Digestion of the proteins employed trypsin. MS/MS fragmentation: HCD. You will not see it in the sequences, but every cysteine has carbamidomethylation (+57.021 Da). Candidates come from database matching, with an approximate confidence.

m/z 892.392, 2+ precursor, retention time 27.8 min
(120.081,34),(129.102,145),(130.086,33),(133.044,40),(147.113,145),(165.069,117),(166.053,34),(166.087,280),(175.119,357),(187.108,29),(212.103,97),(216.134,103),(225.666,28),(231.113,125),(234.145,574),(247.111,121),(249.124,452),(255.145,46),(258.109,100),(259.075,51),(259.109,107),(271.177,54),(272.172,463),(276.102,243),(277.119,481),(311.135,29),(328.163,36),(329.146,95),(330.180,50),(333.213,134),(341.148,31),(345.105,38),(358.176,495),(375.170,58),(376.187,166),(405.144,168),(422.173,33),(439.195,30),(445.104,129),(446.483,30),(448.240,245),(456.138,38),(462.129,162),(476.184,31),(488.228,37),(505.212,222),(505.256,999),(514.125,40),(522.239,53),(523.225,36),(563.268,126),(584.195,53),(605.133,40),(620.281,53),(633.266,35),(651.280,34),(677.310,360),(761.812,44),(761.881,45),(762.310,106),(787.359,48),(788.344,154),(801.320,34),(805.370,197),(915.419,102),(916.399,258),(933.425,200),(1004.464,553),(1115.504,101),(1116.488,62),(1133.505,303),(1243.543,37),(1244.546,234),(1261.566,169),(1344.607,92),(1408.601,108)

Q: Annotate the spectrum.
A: 147.113 (y1 +K); 234.145 (y2 +S); 333.213 (y3 +V); 448.240 (y4 +D); 563.268 (y5 +D); 677.310 (y6 +N); 805.370 (y7 +Q); 933.425 (y8 +Q); 1004.464 (y9 +A); 1133.505 (y10 +E); 1261.566 (y11 +Q); 1408.601 (y12 +M[Oxidation]); 277.119 (b2 +EF); 376.187 (b3 +V); 523.225 (b4 +M[Oxidation]); 651.280 (b5 +Q); 129.102 (y1-H2O); 130.086 (y1-NH3); 216.134 (y2-H2O); 787.359 (y7-H2O); 788.344 (y7-NH3); 915.419 (y8-H2O); 916.399 (y8-NH3); 1115.504 (y10-H2O); 1116.488 (y10-NH3); 1244.546 (y11-NH3); 1344.607 (y12-CH4SO); 259.109 (b2-H2O); 358.176 (b3-H2O); 505.212 (b4-H2O); 633.266 (b5-H2O); 762.310 (b6-H2O); 249.124 (a2); 187.108 (int VS); 247.111 (int VM[Oxidation]); 258.109 (int QE); 276.102 (int M[Oxidation]Q); 311.135 (int QEA-H2O); 328.163 (int AQQ); 329.146 (int QEA); 345.105 (int NDD); 375.170 (int VM[Oxidation]Q); 405.144 (int M[Oxidation]QE); 476.184 (int M[Oxidation]QEA); 522.239 (int FVM[Oxidation]Q); 120.081 (Imm-F)

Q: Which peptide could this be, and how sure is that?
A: EFVM[Oxidation]QEAQQNDDVSK, confident, 99%